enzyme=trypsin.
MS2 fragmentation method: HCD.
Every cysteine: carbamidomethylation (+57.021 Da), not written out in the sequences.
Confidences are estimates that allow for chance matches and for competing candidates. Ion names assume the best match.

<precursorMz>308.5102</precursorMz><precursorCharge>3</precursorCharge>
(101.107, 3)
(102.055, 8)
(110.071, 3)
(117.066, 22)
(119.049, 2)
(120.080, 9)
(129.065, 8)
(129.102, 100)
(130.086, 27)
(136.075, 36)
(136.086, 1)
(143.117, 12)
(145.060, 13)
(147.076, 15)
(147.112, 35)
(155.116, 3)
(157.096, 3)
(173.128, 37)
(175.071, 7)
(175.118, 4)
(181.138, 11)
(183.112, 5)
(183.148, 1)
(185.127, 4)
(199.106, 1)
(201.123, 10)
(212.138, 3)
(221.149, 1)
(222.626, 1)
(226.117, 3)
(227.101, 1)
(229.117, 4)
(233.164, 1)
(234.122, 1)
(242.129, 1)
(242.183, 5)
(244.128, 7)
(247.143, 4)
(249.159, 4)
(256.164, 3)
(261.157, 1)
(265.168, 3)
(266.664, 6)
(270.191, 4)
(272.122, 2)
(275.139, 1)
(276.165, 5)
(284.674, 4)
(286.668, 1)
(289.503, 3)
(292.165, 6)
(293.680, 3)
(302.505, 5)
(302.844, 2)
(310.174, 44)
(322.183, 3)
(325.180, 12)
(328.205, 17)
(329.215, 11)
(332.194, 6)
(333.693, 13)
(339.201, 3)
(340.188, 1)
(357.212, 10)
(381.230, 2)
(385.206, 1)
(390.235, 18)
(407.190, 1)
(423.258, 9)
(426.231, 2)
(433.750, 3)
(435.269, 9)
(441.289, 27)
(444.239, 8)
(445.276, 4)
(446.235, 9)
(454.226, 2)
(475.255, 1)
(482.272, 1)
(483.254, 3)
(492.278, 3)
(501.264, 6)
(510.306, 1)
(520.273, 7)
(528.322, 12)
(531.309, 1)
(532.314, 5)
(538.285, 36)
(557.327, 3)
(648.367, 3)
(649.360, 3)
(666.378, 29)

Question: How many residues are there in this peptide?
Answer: Its length is 8 residues.

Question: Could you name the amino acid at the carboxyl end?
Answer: K, lysine.

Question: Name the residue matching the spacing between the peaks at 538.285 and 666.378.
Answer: It works out to 128.093, which fits lysine (K) (residue mass 128.095).

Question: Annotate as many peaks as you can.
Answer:
101.107: imm. K
117.066: a2
129.102: y1-H2O
130.086: y1-NH3
136.075: imm. Y
145.060: b2
147.076: y2-NH3²⁺
147.112: y1
173.128: int SL-CO
183.112: int SL-H2O
201.123: int SL
229.117: int DI
242.129: b5-H2O²⁺
242.183: int LK
244.128: int KD
289.503: y7³⁺
292.165: y2-H2O
302.505: parent-H2O³⁺
310.174: y2
325.180: y5-NH3²⁺
329.215: int SLK
333.693: y5²⁺
357.212: int LKD
381.230: y6-H2O²⁺
390.235: y6²⁺
423.258: y3
433.750: y7²⁺
483.254: b5-H2O
501.264: b5
520.273: y4-H2O
538.285: y4
648.367: y5-H2O
666.378: y5

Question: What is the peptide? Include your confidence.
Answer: GSLKDIYK, 99%